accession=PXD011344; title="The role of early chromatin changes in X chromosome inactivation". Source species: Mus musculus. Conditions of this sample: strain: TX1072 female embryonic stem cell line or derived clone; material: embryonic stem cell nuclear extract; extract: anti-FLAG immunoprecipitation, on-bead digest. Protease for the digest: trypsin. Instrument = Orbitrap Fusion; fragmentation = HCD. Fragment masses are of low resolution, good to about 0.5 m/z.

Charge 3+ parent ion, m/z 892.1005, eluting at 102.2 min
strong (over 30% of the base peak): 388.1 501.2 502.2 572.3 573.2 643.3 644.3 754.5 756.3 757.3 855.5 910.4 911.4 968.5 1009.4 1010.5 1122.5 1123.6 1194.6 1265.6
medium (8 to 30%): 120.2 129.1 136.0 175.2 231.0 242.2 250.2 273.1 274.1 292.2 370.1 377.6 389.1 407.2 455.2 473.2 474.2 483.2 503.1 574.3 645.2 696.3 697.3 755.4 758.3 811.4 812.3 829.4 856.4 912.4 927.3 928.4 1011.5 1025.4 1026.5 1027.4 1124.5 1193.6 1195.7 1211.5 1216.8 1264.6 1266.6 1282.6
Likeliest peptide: FGSVQEYEACFGQFILTPHIMTR, 90%
PTMs: none
Calculated monoisotopic mass: 2673.2720 Da
Precursor mass error: +2.9 ppm
Residues the ladder does not order: G2-S3, V4-Y7, E8-I15, H19-I20, M21-T22
Peak assignments: Imm-F = 120.2, Imm-Y = 136.0, y1 = 175.2, b3-18 = 274.1, b3 = 292.2, y3 = 407.2, b5-18 = 501.2, y6 = 754.5, y6 13C = 755.4, b7 = 811.4, y7 = 855.5, y7 13C = 856.4, b16(2+) = 910.4, y8 = 968.5, b18(2+) = 1009.4, y22(2+) = 1264.6